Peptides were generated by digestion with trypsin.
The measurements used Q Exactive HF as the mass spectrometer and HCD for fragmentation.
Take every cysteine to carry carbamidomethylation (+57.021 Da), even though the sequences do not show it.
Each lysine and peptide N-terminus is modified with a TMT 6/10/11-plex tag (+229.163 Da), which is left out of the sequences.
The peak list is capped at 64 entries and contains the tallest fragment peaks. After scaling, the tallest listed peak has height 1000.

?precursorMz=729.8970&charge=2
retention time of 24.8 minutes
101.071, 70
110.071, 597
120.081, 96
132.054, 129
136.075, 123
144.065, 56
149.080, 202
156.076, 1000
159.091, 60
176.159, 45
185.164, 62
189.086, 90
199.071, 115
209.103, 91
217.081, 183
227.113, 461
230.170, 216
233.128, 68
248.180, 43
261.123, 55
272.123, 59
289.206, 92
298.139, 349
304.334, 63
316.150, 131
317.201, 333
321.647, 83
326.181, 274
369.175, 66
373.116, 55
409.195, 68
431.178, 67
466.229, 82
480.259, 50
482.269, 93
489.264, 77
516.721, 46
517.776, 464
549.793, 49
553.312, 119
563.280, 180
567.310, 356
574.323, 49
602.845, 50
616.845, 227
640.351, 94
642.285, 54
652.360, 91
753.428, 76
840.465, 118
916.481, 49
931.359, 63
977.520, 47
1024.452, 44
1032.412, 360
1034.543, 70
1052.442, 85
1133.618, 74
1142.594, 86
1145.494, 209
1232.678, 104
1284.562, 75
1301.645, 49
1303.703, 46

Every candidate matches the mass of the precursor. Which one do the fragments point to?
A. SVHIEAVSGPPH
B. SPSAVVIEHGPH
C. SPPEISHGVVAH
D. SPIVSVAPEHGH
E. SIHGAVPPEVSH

C, that is, SPPEISHGVVAH. How many b and y ions match? 5 for A, 5 for B, 19 for C, 5 for D and 5 for E.

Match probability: 99%
Annotated peaks: 156.08 y1, 110.07 immonium H, 517.78 b8^2, 227.11 y2, 567.31 b9^2, 317.20 b1, 326.18 y3, 616.85 b10^2, 230.17 intact tag, 840.47 b6, 1232.68 b10, 640.35 b4, 482.27 y5, 289.21 a1, 209.10 y2-18, 652.36 b11^2, 1142.59 y11, 489.26 b7^2, 753.43 b5, 1133.62 b9, 1034.54 b8, 480.26 b7-18^2, 977.52 b7, 1303.70 b11